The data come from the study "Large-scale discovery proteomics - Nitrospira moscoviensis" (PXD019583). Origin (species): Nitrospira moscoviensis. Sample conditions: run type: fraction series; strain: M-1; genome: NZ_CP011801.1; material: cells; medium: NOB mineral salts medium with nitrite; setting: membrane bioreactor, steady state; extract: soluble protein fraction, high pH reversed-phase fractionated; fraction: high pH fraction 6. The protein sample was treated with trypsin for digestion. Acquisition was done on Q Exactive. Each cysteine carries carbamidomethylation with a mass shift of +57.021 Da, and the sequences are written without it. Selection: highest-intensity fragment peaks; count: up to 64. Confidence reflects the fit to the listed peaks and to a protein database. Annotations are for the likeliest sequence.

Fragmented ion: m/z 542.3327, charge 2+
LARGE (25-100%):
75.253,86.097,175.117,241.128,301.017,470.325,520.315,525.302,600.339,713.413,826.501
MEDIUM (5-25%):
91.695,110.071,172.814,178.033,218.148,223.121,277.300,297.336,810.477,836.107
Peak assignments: 86.097 = Imm-L/I | 175.117 = y1 | 241.128 = b2-NH3 | 600.339 = b5 | 810.477 = b7 | 826.501 = y7
Candidate: TRLTQPLVR
Conf.: 0.99
Calculated monoisotopic mass: 1082.6560 Da
Measured neutral mass: 1082.651 Da
Stretches of unproven order: T1-R2, L3-Q5, P6-L7